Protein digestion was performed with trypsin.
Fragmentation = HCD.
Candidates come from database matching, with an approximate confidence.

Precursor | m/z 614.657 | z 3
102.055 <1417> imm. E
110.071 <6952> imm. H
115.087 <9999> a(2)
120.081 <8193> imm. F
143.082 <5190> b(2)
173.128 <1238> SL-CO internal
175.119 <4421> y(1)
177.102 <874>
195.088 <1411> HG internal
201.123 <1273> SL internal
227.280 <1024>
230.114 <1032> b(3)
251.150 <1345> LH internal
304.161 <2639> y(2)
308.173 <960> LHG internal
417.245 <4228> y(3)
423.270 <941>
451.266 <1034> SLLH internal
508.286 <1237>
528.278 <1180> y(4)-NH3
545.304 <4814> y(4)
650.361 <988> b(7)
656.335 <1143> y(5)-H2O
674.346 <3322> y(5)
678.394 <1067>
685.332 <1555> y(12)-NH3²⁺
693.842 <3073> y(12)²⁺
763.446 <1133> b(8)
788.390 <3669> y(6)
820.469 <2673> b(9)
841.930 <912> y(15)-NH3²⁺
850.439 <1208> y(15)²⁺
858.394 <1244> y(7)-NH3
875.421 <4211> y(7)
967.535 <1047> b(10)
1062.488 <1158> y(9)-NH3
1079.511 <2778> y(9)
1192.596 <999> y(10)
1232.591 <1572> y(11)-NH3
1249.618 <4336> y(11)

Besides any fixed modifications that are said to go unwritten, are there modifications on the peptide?
None.

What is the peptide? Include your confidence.
  AASLLHGLGFSNEQLER [high]

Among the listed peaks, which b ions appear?
b2, b3, b7, b8, b9 and b10.